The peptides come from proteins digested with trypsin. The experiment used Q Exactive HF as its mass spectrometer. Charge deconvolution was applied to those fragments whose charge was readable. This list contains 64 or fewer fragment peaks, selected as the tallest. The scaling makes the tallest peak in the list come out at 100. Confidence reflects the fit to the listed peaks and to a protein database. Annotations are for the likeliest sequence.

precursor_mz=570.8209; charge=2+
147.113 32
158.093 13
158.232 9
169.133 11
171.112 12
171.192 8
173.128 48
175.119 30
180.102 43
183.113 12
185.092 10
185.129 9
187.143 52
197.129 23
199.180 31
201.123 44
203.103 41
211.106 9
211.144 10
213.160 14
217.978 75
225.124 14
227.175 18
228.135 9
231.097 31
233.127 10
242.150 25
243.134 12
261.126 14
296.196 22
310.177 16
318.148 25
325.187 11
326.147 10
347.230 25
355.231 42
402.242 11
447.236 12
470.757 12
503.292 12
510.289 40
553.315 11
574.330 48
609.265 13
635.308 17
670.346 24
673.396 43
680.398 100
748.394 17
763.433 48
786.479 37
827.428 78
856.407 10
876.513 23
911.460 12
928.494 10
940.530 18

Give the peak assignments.
147.113 → y1
347.230 → y3
510.289 → y4
680.398 → y6
827.428 → y7
940.530 → y8
470.757 → y8 2+
201.123 → b2
763.433 → y7-CH4SO
876.513 → y8-CH4SO
183.113 → b2-H2O
296.196 → b3-H2O
173.128 → a2
318.148 → int(IM(ox)G)

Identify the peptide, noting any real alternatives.
VTIM(ox)GIYSIK
Estimated confidence: 99%

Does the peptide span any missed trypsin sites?
There are none.

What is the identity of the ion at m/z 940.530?
m/z 940.530, ion y8, the last 8 residues (IMGIYSIK), charge 1+.